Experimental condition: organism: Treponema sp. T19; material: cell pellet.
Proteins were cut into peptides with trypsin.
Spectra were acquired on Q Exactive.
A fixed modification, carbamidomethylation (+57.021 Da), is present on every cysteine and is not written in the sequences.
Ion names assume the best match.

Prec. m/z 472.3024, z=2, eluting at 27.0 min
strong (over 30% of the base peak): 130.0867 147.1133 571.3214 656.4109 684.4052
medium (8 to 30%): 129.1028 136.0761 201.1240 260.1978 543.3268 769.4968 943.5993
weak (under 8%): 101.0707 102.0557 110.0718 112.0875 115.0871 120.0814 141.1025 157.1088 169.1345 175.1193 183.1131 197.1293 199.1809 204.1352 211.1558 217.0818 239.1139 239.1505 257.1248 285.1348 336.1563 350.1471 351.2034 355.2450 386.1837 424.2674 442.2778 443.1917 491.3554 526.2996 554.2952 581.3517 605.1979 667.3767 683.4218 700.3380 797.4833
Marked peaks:
| m/z | ion |
|---|---|
| 147.1133 | y1+ |
| 260.1978 | y2+ |
| 355.2450 | b3+ |
| 442.2778 | b4+ |
| 571.3214 | b5+ |
| 684.4052 | b6+ |
| 797.4833 | b7+ |
| 129.1028 | y1-H2O+ |
| 130.0867 | y1-NH3+ |
| 239.1505 | b2-NH3+ |
| 424.2674 | b4-H2O+ |
| 554.2952 | b5-NH3+ |
| 667.3767 | b6-NH3+ |
| 543.3268 | a5+ |
| 656.4109 | a6+ |
| 769.4968 | a7+ |
| 943.5993 | precursor+ |
| 217.0818 | internal SE |
| 102.0557 | imm. E |
| 112.0875 | imm. R-NH3 |
Potential peptides:
* RVVSEIIK 0.99
Chemical formula: C42H78N12O12
Intensity explained: 82%
Protein match: PDZ domain-containing protein (HMPREF9195_00245, A0AA87TH29)
Residues: 304-311
Measured neutral mass: 942.590 Da